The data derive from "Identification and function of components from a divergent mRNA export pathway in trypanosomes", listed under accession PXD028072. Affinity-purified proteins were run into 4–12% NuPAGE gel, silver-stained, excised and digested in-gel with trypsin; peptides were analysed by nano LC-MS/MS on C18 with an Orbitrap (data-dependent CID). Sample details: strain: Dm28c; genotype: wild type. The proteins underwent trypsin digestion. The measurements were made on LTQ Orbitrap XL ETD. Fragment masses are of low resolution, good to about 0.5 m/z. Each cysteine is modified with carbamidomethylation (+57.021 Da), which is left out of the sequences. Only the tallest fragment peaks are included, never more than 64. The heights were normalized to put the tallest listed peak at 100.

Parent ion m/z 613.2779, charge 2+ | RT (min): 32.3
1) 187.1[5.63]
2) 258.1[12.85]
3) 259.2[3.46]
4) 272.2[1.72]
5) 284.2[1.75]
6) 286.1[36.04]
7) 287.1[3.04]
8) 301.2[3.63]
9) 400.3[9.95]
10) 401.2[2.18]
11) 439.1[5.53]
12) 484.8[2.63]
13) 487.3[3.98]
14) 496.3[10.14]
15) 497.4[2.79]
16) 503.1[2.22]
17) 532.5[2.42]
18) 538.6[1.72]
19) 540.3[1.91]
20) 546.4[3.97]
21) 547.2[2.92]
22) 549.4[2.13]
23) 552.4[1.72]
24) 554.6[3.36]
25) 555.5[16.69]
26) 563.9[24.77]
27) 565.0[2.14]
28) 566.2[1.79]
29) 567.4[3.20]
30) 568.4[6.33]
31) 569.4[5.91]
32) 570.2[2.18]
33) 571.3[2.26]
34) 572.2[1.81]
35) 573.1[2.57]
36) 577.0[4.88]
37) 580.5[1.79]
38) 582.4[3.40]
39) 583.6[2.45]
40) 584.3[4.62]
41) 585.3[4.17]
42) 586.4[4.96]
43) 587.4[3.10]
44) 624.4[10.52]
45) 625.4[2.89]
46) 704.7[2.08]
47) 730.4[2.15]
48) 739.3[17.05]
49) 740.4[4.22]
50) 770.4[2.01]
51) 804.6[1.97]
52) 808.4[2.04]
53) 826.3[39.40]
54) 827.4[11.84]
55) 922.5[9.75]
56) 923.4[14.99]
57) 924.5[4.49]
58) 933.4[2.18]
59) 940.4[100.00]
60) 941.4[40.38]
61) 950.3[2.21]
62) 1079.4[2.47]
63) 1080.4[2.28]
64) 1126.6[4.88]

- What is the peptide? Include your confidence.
  VWNSDQGYEK (confidence 99%)

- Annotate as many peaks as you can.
  439.1 -> y3, 496.3 -> y4, 624.4 -> y5, 739.3 -> y6, 826.3 -> y7, 940.4 -> y8, 1126.6 -> y9, 563.9 -> y9 2+, 286.1 -> b2, 400.3 -> b3, 487.3 -> b4, 730.4 -> b6, 950.3 -> b8, 1079.4 -> b9, 808.4 -> y7-H2O, 923.4 -> y8-NH3, 584.3 -> b5-H2O, 770.4 -> b7-NH3, 933.4 -> b8-NH3, 258.1 -> a2 or y2-H2O, 922.5 -> y8-H2O or a8, 401.2 -> b3 13C, 497.4 -> y4 13C, 625.4 -> y5 13C, 740.4 -> y6 13C, 827.4 -> y7 13C, 924.5 -> y8-NH3 13C, 941.4 -> y8 13C